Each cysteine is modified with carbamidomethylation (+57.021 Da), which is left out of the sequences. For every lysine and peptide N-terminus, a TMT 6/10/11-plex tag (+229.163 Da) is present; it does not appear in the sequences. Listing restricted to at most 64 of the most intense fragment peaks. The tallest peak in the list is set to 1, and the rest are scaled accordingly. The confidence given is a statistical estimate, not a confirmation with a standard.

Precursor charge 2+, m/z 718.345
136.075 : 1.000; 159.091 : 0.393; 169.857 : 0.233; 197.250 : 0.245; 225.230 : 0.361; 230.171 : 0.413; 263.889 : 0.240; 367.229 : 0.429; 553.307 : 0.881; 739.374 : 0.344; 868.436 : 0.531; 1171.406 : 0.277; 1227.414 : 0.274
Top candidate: HWWEYVDAT - 95%
Modified residues: only the fixed ones; Theoretical neutral mass: 1434.6771 Da; Matched intensity: 71%; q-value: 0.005; Species: Homo sapiens; Residues whose order the peaks leave open: Y5-T9
Matched peaks: 136.075 immonium Y | 159.091 immonium W | 230.171 whole tag | 367.229 b1 | 553.307 b2 | 739.374 b3 | 868.436 b4

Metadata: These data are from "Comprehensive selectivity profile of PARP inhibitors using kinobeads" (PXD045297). Taxon: Homo sapiens. The digest was prepared with trypsin.